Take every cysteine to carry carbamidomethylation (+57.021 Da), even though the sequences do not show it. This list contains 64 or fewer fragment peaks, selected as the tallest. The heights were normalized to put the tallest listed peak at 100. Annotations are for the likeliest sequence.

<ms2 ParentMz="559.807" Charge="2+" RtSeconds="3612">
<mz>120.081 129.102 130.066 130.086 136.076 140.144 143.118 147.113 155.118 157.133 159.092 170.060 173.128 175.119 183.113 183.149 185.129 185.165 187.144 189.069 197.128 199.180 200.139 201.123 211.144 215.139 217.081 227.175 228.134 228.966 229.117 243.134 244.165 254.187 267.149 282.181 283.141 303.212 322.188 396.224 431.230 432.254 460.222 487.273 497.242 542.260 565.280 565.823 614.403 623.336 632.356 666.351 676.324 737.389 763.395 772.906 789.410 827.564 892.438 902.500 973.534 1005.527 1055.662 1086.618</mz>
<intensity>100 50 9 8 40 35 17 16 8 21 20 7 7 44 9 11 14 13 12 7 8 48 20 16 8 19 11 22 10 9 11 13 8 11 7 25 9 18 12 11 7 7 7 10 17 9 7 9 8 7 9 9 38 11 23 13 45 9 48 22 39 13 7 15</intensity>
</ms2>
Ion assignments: 175.119 [y1], 199.180 [a2], 227.175 [b2], 632.356 [y5], 763.395 [y6], 892.438 [y7], 1005.527 [y8]
Proposed sequence: LLEMNLVMR (0.99)
Mods: none
Elemental formula: C48H87N13O13S2
Explained intensity: 18%
Observed mass: 1117.599 Da
Residues the ladder does not order: N5-M8
Probably mixed in: NLKPLEESEIIAIIDEEKR [z=4] - 228.134 [b2], 303.212 [y2], 432.254 [y3], 676.324 [y5], 789.410 [y6], 902.500 [y7], 973.534 [y8], 1086.618 [y9]

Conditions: Experimental condition: organism: Metallosphaera javensis; material: whole cells; treatment: none (host monoculture). Protein digestion was performed with trypsin. These are HCD spectra acquired on Orbitrap Exploris 480.